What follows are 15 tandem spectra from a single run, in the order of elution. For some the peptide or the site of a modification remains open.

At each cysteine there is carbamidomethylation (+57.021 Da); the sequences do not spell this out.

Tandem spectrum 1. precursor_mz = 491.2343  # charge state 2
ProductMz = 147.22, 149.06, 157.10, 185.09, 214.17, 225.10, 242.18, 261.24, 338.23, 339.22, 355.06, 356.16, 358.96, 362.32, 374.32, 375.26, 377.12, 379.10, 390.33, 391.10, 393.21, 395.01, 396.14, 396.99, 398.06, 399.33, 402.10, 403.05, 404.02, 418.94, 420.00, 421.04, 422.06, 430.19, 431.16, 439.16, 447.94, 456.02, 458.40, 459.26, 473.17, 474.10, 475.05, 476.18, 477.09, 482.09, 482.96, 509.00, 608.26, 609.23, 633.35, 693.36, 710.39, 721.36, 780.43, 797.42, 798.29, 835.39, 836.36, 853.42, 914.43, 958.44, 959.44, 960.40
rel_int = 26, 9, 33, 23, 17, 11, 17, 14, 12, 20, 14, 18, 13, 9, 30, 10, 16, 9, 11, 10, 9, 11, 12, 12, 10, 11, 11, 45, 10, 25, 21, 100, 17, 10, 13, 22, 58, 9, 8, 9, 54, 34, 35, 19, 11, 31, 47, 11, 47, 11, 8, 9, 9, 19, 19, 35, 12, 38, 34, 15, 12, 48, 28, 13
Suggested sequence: SPSQADINK + a sodium ion in place of a proton (+21.982 Da) (site open)
Assignment confidence: 0.90
Fragment ions:
m/z 147.22: y1
m/z 157.10: a2
m/z 185.09: b2
m/z 261.24: y2
m/z 374.32: y3
m/z 375.26: y3 isotope
m/z 399.33: y7^2+
m/z 447.94: y8^2+
m/z 482.09: precursor-18^2+
m/z 608.26: b6
m/z 609.23: b6 isotope
m/z 693.36: y6-17 or a7
m/z 710.39: y6
m/z 721.36: b7
m/z 780.43: y7-17
m/z 797.42: y7
m/z 798.29: y7 isotope
m/z 835.39: b8

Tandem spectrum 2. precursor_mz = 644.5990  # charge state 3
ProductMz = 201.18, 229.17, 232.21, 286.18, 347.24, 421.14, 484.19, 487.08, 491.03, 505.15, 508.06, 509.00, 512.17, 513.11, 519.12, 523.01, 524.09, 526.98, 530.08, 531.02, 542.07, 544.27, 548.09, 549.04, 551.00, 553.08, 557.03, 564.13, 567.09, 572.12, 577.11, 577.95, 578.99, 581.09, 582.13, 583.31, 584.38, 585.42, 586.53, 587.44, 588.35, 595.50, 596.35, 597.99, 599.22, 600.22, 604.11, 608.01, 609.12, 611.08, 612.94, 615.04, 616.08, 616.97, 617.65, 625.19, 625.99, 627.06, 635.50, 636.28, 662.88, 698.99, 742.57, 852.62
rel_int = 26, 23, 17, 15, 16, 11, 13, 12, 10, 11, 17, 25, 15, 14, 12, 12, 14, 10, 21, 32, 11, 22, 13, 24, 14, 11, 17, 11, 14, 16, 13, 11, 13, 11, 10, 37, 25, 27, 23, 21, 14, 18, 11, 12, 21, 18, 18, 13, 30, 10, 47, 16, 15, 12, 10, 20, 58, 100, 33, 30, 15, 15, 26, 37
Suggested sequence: VEGYSGTAGDSM(ox)NYHN(deam)GR
Assignment confidence: 0.70
Fragment ions:
m/z 201.18: a2
m/z 229.17: b2
m/z 232.21: y2
m/z 286.18: b3
m/z 347.24: y3
m/z 484.19: y4
m/z 698.99: y13^2+
m/z 742.57: y14^2+
m/z 852.62: y16^2+

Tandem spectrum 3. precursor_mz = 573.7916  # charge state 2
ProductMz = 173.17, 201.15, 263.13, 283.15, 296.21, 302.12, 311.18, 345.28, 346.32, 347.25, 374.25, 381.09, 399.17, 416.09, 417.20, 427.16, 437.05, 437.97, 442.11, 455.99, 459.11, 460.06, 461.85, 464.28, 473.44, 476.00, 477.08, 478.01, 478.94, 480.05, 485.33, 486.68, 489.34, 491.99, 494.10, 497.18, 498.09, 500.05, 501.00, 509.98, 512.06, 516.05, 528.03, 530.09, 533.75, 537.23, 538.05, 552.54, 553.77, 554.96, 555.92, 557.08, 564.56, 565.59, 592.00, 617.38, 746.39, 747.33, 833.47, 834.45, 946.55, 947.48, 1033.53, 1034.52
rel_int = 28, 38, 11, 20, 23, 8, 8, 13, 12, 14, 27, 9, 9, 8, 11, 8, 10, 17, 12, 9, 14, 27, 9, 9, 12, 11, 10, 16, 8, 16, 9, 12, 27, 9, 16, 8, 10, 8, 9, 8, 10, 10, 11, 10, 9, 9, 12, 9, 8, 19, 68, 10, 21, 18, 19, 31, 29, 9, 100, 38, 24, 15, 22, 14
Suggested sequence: LSISEQN(deam)AQR
Assignment confidence: 0.90
Alternatives: LSISEQNAQ(deam)R (0.05)
Bond coverage: 7 of 9 | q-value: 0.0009 | Residues the ladder does not order: A8-R10
Fragment ions, taking the likeliest candidate:
m/z 173.17: a2
m/z 201.15: b2
m/z 296.21: b3-18
m/z 374.25: y3
m/z 417.20: y7^2+
m/z 489.34: y4
m/z 617.38: y5
m/z 746.39: y6
m/z 747.33: y6 isotope
m/z 833.47: y7
m/z 834.45: y7 isotope
m/z 946.55: y8
m/z 947.48: y8 isotope
m/z 1033.53: y9
m/z 1034.52: y9 isotope

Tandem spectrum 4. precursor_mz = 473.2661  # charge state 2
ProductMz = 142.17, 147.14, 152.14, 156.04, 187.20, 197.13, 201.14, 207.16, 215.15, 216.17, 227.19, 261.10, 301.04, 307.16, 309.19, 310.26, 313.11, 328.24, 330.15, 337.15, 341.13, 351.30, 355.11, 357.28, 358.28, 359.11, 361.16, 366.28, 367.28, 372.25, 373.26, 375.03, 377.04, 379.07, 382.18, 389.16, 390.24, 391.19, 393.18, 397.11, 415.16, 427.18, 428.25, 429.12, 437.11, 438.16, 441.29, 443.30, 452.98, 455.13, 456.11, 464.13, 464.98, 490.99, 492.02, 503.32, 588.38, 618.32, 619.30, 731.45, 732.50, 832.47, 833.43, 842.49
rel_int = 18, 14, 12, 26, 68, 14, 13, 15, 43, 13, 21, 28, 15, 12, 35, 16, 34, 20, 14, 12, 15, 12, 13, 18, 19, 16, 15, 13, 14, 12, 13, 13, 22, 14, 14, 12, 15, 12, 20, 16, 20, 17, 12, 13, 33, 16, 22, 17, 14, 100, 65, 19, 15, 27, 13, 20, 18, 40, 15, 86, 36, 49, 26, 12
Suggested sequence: LTLDIQ(deam)NK
Assignment confidence: 0.70
Alternatives: LTLDIQN(deam)K (0.30)
Fragment ions, taking the likeliest candidate:
m/z 147.14: y1
m/z 187.20: a2
m/z 197.13: b2-18
m/z 215.15: b2
m/z 261.10: y2
m/z 328.24: b3
m/z 366.28: y6^2+
m/z 390.24: y3
m/z 443.30: b4
m/z 503.32: y4
m/z 618.32: y5
m/z 619.30: y5 isotope
m/z 731.45: y6
m/z 732.50: y6 isotope
m/z 832.47: y7
m/z 833.43: y7 isotope

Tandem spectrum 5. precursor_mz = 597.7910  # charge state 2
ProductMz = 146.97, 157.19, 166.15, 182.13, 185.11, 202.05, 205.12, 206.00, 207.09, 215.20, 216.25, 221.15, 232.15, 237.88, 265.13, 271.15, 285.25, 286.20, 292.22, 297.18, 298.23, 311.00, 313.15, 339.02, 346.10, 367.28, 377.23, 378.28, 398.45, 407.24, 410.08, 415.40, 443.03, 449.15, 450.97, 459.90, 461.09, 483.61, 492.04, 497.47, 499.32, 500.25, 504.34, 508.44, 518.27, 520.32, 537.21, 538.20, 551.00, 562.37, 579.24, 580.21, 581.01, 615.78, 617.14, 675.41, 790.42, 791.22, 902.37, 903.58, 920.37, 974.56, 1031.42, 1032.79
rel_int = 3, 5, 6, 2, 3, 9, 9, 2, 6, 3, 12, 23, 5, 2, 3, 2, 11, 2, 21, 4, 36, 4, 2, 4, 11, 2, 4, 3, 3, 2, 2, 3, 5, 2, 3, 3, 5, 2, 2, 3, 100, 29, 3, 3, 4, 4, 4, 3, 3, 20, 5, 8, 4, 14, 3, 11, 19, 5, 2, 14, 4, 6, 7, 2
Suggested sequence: YGALDLTN(deam)NGR
Assignment confidence: 0.65
Alternatives: YGALDLTNN(deam)GR (0.30)
Fragment ions, taking the likeliest candidate:
m/z 157.19: y1-18
m/z 215.20: y2-17
m/z 221.15: b2
m/z 232.15: y2
m/z 292.22: b3
m/z 346.10: y3
m/z 377.23: a4
m/z 520.32: b5
m/z 562.37: y5
m/z 675.41: y6
m/z 790.42: y7
m/z 903.58: y8
m/z 974.56: y9

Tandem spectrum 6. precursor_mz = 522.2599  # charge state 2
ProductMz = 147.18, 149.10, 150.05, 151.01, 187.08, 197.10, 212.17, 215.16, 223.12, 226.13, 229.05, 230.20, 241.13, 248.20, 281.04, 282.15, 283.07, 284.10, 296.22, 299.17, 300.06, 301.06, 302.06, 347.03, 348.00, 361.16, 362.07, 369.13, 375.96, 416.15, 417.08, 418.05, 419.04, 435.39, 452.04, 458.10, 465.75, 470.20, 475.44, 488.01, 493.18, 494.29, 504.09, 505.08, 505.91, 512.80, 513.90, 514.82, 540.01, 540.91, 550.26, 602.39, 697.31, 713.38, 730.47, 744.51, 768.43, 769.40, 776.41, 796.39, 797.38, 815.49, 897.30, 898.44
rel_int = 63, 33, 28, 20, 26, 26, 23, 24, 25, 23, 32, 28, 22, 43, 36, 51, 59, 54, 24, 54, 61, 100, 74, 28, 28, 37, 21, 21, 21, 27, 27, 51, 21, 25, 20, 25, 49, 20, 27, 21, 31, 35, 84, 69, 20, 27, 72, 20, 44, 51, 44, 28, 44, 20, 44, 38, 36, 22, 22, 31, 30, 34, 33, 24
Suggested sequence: NNALDFVTK with a sodium ion in place of a proton (+21.982 Da) (unlocalised)
Assignment confidence: 0.90
Fragment ions:
m/z 147.18: y1
m/z 212.17: b2-17
m/z 229.05: b2
m/z 248.20: y2
m/z 282.15: b3-18
m/z 300.06: b3
m/z 494.29: y4
m/z 550.26: b5
m/z 697.31: b6
m/z 744.51: y6
m/z 796.39: b7
m/z 815.49: y7

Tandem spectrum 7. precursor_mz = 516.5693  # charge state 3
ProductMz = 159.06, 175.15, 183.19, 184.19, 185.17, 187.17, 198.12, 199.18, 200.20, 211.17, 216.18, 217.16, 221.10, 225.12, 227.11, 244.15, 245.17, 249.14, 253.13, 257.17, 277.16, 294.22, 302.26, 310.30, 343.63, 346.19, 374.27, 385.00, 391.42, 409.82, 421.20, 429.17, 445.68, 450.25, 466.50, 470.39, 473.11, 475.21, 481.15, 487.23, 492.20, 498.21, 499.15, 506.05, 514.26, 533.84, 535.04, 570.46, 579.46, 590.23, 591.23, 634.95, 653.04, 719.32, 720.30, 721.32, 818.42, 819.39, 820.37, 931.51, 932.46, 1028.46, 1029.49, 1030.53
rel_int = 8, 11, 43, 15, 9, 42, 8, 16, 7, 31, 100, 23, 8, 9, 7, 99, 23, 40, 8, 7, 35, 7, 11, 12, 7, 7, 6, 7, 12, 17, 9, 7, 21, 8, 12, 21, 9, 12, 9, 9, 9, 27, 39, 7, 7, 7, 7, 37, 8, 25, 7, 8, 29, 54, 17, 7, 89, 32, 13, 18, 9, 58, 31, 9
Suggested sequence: GWFEPIVEDM(diox)HR
Assignment confidence: 0.90
Bond coverage: 9 of 11 | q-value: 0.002 | Residues the ladder does not order: G1-W2, M10-H11
Fragment ions:
m/z 159.06: immonium W
m/z 175.15: y1
m/z 216.18: a2
m/z 227.11: b2-17
m/z 244.15: b2
m/z 294.22: y2-18
m/z 343.63: y8^3+
m/z 409.82: y6^2+
m/z 466.50: y7^2+
m/z 475.21: y3
m/z 579.46: y9^2+
m/z 590.23: y4
m/z 591.23: y4 isotope
m/z 653.04: y10^2+
m/z 719.32: y5
m/z 720.30: y5 isotope
m/z 818.42: y6
m/z 819.39: y6 isotope
m/z 931.51: y7
m/z 932.46: y7 isotope
m/z 1028.46: y8
m/z 1029.49: y8 isotope

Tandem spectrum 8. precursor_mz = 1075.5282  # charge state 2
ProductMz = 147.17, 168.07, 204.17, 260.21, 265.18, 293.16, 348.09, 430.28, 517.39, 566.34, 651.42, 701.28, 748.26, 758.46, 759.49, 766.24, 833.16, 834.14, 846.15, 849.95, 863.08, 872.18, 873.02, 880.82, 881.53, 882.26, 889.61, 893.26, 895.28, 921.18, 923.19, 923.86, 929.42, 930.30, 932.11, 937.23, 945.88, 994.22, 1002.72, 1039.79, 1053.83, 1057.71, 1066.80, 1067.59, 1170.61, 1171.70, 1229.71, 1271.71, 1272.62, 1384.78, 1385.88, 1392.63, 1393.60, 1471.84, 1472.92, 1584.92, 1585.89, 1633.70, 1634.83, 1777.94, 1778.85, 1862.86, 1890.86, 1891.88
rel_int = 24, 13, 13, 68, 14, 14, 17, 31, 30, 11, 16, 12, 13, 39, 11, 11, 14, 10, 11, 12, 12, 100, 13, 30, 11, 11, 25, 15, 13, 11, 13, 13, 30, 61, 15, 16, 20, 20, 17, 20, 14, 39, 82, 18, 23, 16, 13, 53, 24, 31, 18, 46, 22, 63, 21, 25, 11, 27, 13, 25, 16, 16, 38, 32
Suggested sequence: YEDGTLSLTSTSDLQSGIIK plus a sodium ion in place of a proton (+21.982 Da), site not determined
Assignment confidence: 0.90
Fragment ions:
m/z 147.17: y1
m/z 260.21: y2
m/z 265.18: a2
m/z 293.16: b2
m/z 430.28: y4
m/z 517.39: y5
m/z 566.34: b5
m/z 651.42: a6
m/z 748.26: b7-18
m/z 758.46: y7
m/z 759.49: y7 isotope
m/z 766.24: b7
m/z 863.08: y17-18^2+
m/z 872.18: y17^2+
m/z 929.42: y18^2+
m/z 994.22: y19^2+
m/z 1066.80: precursor-18^2+
m/z 1170.61: y11
m/z 1171.70: y11 isotope
m/z 1271.71: y12
m/z 1272.62: y12 isotope
m/z 1384.78: y13
m/z 1385.88: y13 isotope
m/z 1392.63: b13
m/z 1393.60: b13 isotope
m/z 1471.84: y14
m/z 1472.92: y14 isotope
m/z 1584.92: y15
m/z 1585.89: y15 isotope
m/z 1633.70: b15
m/z 1634.83: b15 isotope
m/z 1777.94: b17
m/z 1778.85: b17 isotope
m/z 1890.86: b18
m/z 1891.88: b18 isotope

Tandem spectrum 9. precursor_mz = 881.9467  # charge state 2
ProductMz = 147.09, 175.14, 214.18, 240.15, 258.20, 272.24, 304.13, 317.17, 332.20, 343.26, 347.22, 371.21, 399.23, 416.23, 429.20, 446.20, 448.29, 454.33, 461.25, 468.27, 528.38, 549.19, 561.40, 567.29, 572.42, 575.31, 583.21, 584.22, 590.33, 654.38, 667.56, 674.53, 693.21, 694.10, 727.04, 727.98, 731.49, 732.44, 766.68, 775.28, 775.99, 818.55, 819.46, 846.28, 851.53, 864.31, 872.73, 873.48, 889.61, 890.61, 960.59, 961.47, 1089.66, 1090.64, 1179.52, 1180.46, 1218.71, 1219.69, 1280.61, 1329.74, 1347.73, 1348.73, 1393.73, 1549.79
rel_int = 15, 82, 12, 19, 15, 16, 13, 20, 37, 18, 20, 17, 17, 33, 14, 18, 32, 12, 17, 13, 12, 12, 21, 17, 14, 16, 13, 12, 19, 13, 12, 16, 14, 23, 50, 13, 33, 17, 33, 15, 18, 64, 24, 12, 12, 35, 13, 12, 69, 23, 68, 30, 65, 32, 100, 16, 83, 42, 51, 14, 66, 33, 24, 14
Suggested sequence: VNW(ox)EEEAASGLLTSLK
Assignment confidence: 0.90
Bond coverage: 12 of 15 | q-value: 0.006 | Residues the ladder does not order: V1-N2, G10-L11, S14-L15
Fragment ions:
m/z 147.09: y1
m/z 214.18: b2
m/z 347.22: y3
m/z 399.23: b3-17
m/z 416.23: b3
m/z 448.29: y4
m/z 528.38: b4-17
m/z 561.40: y5
m/z 674.53: y6 or y13^2+
m/z 731.49: y7
m/z 732.44: y7 isotope
m/z 775.28: a6 or y14^2+
m/z 818.55: y8
m/z 819.46: y8 isotope
m/z 889.61: y9
m/z 890.61: y9 isotope
m/z 960.59: y10
m/z 961.47: y10 isotope
m/z 1089.66: y11
m/z 1090.64: y11 isotope
m/z 1218.71: y12
m/z 1219.69: y12 isotope
m/z 1329.74: y13-18
m/z 1347.73: y13
m/z 1348.73: y13 isotope
m/z 1549.79: y14

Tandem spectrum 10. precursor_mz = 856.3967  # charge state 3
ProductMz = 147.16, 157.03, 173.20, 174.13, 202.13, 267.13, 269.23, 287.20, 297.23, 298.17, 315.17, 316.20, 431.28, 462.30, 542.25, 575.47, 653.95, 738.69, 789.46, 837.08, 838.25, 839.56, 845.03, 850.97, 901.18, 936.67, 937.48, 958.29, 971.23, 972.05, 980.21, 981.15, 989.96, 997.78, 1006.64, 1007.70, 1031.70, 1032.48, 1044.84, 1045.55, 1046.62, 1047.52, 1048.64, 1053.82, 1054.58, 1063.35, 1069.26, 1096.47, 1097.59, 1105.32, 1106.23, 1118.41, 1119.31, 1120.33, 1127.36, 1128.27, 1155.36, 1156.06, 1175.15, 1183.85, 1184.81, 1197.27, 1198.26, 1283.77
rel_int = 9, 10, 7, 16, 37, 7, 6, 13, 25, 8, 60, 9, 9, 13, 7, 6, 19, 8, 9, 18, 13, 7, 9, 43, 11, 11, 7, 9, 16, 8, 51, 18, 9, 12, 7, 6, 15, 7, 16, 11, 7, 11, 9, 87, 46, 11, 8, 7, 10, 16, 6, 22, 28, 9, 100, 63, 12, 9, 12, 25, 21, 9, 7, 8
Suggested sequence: NSLFFSAQPFEITASTNNEGNLK + a calcium ion in place of two protons (+37.947 Da) (site open)
Assignment confidence: 0.40
Fragment ions:
m/z 147.16: y1
m/z 174.13: a2
m/z 202.13: b2
m/z 287.20: a3
m/z 297.23: b3-18
m/z 315.17: b3
m/z 431.28: y4
m/z 462.30: b4
m/z 542.25: y5-18
m/z 653.95: b11^2+
m/z 837.08: y15^2+
m/z 901.18: y16^2+
m/z 936.67: y17^2+
m/z 980.21: y18^2+
m/z 1047.52: y10
m/z 1048.64: y10 isotope
m/z 1053.82: y19^2+
m/z 1069.26: b19^2+
m/z 1097.59: b20^2+
m/z 1127.36: y20^2+
m/z 1183.85: y21^2+

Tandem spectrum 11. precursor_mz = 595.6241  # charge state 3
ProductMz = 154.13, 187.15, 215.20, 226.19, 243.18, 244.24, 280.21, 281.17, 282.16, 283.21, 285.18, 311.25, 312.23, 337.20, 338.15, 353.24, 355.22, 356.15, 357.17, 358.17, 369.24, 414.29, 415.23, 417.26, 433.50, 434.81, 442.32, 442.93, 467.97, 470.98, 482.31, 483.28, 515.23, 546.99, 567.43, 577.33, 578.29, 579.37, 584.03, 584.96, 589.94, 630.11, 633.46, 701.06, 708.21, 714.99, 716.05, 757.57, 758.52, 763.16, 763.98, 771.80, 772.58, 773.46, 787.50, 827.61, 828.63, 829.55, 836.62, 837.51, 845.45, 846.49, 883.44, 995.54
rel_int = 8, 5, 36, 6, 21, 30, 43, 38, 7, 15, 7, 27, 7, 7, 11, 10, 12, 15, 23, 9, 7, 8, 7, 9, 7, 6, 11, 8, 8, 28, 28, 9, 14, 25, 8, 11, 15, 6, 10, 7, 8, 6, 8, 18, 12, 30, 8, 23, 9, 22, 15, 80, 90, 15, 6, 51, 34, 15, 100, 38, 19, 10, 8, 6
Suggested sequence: IEGNLIFDPNNYLPK with a potassium ion in place of a proton (+37.956 Da) (unlocalised)
Assignment confidence: 0.90
Fragment ions:
m/z 215.20: a2
m/z 243.18: b2
m/z 244.24: y2
m/z 357.17: y3
m/z 414.29: b4
m/z 470.98: b8^2+
m/z 567.43: b10-18^2+
m/z 589.94: precursor-18^3+
m/z 630.11: y10^2+
m/z 633.46: b11^2+
m/z 714.99: b12^2+
m/z 771.80: y13^2+ or b13^2+
m/z 787.50: b7
m/z 827.61: y14-18^2+
m/z 836.62: y14^2+
m/z 845.45: y7
m/z 846.49: y7 isotope

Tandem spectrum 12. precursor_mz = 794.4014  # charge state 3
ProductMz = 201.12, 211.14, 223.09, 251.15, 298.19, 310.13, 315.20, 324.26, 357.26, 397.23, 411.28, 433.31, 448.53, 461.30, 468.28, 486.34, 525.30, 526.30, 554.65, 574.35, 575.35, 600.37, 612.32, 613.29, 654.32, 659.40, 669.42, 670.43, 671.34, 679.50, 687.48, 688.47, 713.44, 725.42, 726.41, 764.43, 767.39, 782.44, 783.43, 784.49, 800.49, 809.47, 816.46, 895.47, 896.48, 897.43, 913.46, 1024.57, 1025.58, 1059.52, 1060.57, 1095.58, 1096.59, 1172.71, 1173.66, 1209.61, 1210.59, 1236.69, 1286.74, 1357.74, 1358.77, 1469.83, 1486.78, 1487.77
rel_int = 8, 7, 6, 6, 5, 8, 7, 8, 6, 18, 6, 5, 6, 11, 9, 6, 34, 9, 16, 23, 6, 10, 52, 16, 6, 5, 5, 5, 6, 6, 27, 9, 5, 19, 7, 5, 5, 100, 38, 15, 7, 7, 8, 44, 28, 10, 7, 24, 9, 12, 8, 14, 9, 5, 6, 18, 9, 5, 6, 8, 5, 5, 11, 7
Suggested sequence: YSPLLLENELNAELGLSGASM(diox)K
Assignment confidence: 0.90
Bond coverage: 17 of 21 | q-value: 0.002 | Residues the ladder does not order: Y1-S2, P3-L4, N8-E9, M21-K22
Fragment ions:
m/z 223.09: a2
m/z 251.15: b2
m/z 310.13: y2
m/z 397.23: y3
m/z 433.31: a4
m/z 448.53: y9^2+
m/z 461.30: b4
m/z 468.28: y4
m/z 525.30: y5
m/z 526.30: y5 isotope
m/z 574.35: b5
m/z 575.35: b5 isotope
m/z 612.32: y6
m/z 613.29: y6 isotope
m/z 669.42: b6-18
m/z 679.50: b12^2+
m/z 687.48: b6
m/z 688.47: b6 isotope
m/z 725.42: y7
m/z 764.43: y8-18
m/z 782.44: y8
m/z 800.49: b14^2+
m/z 816.46: b7
m/z 895.47: y9
m/z 896.48: y9 isotope
m/z 913.46: b8-17
m/z 1024.57: y10
m/z 1025.58: y10 isotope
m/z 1059.52: b9
m/z 1060.57: b9 isotope
m/z 1095.58: y11
m/z 1096.59: y11 isotope
m/z 1172.71: b10
m/z 1209.61: y12
m/z 1210.59: y12 isotope
m/z 1286.74: b11
m/z 1357.74: b12
m/z 1358.77: b12 isotope
m/z 1469.83: b13-17
m/z 1486.78: b13
m/z 1487.77: b13 isotope

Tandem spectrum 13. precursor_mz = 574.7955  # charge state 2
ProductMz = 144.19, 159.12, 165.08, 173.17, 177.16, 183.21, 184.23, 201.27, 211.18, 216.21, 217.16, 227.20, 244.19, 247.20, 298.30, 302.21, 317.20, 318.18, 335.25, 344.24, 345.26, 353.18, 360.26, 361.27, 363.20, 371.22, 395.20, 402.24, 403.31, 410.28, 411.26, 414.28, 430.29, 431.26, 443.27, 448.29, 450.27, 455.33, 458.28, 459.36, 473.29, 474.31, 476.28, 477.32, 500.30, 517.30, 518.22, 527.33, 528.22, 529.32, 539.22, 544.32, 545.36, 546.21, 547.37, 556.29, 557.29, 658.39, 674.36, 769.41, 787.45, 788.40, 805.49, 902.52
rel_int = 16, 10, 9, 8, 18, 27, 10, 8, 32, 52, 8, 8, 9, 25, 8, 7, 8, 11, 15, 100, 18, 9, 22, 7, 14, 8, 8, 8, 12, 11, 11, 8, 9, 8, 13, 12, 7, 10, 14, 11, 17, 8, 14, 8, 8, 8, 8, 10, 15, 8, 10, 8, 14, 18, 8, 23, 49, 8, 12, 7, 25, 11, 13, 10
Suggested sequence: GTGFLSIEPLD
Assignment confidence: 0.99
Bond coverage: 7 of 10 | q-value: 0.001 | Residues the ladder does not order: G1-T2, S6-I7, L10-D11
Fragment ions:
m/z 159.12: b2
m/z 216.21: b3
m/z 247.20: y2
m/z 335.25: a4
m/z 344.24: y3
m/z 363.20: b4
m/z 448.29: a5
m/z 458.28: b5-18
m/z 473.29: y4
m/z 476.28: b5
m/z 545.36: b6-18
m/z 658.39: b7-18
m/z 787.45: b8-18
m/z 788.40: b8-18 isotope
m/z 805.49: b8
m/z 902.52: b9

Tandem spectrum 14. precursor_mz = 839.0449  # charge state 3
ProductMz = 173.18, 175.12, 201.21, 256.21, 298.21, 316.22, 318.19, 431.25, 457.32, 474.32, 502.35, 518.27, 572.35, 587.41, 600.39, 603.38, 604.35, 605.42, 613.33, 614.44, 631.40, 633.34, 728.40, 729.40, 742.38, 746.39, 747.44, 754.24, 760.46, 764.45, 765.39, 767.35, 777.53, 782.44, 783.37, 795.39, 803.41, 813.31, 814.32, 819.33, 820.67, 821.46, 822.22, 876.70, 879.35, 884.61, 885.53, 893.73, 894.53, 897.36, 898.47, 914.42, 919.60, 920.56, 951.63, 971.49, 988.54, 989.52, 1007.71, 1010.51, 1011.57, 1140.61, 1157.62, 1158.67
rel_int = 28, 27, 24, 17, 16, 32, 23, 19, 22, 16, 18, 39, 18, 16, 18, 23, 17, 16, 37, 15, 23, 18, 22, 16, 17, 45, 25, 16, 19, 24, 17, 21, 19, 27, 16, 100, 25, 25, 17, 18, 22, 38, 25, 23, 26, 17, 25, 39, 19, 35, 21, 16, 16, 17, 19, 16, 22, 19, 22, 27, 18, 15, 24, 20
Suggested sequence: no confident match

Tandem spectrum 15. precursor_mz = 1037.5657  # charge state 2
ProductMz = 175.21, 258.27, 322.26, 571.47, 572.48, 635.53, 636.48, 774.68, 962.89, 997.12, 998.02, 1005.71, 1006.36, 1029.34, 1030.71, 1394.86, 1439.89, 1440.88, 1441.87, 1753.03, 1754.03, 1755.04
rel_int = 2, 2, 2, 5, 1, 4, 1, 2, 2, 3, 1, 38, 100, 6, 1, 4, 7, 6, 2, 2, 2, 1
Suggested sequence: VPLLLSEPINIIDALEM(ox)R with a sodium ion in place of a proton (+21.982 Da); the site is not settled
Assignment confidence: 0.40
Fragment ions:
m/z 175.21: y1
m/z 322.26: y2
m/z 635.53: y5
m/z 636.48: y5 isotope
m/z 1439.89: b13
m/z 1440.88: b13 isotope
m/z 1753.03: b16
m/z 1754.03: b16 isotope

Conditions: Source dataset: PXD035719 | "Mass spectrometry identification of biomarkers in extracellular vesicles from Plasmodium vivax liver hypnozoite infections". Experimental condition: material: plasma extracellular vesicles. Proteolysis: trypsin. Instrument: Orbitrap Fusion Lumos (fragmentation by HCD). Fragments were measured at unit resolution, so match them within 0.5 m/z.